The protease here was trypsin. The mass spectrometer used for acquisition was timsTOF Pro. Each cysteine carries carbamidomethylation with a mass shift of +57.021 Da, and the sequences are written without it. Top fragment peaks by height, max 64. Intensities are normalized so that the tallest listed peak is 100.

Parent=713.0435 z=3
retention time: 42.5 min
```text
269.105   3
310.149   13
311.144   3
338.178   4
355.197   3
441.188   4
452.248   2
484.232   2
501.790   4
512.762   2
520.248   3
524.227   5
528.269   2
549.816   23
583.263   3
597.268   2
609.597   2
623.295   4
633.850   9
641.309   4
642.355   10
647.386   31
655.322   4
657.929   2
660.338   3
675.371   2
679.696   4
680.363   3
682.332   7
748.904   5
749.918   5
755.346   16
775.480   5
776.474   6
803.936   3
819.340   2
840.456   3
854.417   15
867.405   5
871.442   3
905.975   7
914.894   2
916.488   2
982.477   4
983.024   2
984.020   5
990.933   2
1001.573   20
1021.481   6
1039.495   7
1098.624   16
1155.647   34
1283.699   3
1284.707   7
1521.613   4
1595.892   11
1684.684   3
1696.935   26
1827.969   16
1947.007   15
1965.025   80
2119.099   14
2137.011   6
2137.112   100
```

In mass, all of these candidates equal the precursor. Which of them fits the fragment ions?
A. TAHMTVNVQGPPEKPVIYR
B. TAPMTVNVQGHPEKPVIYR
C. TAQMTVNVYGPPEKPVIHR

Answer: A (TAHMTVNVQGPPEKPVIYR).

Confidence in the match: very high
Ion assignments: y2+ at 338.178 | y5+ at 647.386 | y6+ at 775.480 | y8+ at 1001.573 | y9+ at 1098.624 | y9++ at 549.816 | y10+ at 1155.647 | y11+ at 1283.699 | y11++ at 642.355 | y13++ at 748.904 | y14+ at 1595.892 | y15+ at 1696.935 | y16+ at 1827.969 | y17+ at 1965.025 | y17++ at 983.024 | b3+ at 310.149 | b4+ at 441.188 | b6+ at 641.309 | b7+ at 755.346 | b8+ at 854.417 | b9+ at 982.477 | b10+ at 1039.495 | b10++ at 520.248 | y11-NH3++ at 633.850 | y15-NH3++ at 840.456 | y16-NH3++ at 905.975 | y17-H2O+ at 1947.007 | b5-H2O+ at 524.227 | b6-H2O+ at 623.295 | b10-H2O+ at 1021.481 | precursor+ at 2137.112 | internal HM at 269.105 | internal PEK at 355.197 | internal PPEK at 452.248